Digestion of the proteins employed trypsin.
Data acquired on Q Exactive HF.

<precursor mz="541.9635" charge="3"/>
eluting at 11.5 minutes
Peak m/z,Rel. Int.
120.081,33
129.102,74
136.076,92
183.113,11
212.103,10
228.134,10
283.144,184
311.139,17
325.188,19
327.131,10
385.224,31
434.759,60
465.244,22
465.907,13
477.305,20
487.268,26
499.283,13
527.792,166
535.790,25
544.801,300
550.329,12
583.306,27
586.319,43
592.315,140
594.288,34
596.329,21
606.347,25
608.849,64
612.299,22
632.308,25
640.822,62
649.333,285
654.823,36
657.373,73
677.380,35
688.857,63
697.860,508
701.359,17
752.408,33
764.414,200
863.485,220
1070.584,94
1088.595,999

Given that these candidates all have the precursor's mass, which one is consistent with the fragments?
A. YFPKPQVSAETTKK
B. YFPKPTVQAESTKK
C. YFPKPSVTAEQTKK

A: YFPKPQVSAETTKK. b and y ion matches: 10 for A, 5 for B and 5 for C.

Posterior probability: 99%
Fragment assignments:
477.305  y4
606.347  y5
677.380  y6
764.414  y7
863.485  y8
1088.595  y10
544.801  y10++
608.849  y11++
657.373  y12++
311.139  b2
129.102  y1-H2O
487.268  y9-H2O++
1070.584  y10-H2O
535.790  y10-H2O++
465.244  b8-H2O++
283.144  a2
228.134  int. QV
325.188  int. PQV
612.299  int. PQVSAE
120.081  F immonium
136.076  Y immonium